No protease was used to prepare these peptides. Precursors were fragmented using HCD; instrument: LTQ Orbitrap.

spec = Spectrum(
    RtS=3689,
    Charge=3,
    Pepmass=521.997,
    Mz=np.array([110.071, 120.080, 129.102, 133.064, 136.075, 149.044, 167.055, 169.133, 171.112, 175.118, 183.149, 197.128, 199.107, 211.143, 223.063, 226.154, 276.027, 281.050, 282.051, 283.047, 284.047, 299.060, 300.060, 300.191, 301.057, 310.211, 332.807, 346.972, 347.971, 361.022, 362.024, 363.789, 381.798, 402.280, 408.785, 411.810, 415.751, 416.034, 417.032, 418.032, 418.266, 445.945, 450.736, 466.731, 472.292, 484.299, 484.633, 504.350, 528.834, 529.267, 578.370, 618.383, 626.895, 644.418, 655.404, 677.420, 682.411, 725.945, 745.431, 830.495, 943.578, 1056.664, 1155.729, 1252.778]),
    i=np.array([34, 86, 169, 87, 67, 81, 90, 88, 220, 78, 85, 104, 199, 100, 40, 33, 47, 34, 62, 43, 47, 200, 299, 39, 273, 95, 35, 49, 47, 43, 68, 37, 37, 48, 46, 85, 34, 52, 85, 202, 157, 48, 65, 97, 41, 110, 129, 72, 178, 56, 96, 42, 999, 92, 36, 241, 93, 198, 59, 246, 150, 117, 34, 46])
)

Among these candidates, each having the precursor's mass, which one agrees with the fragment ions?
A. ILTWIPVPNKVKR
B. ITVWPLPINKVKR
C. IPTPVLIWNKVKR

Option C. In terms of matched b and y ions, the counts are 4 for A, 4 for B and 16 for C.

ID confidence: 99%
Peak labels: 626.895 (y10++) | 830.495 (y6+) | 677.420 (y11++) | 171.112 (int(PT-CO)) | 199.107 (int(PT)) | 725.945 (y12++) | 528.834 (y8++) | 418.266 (y10+++) | 943.578 (y7+) | 484.633 (y12+++ M+1) | 1056.664 (y8+) | 484.299 (y12+++) | 197.128 (int(PV)) | 211.143 (b2+) | 578.370 (y9++) | 310.211 (int(PVL)) | 644.418 (y5+) | 169.133 (int(PV-CO)) | 183.149 (a2+) | 175.118 (y1+) | 402.280 (y3+) | 1252.778 (y10+) | 618.383 (y10-NH3++) | 472.292 (y7++) | 415.751 (y6++) | 1155.729 (y9+)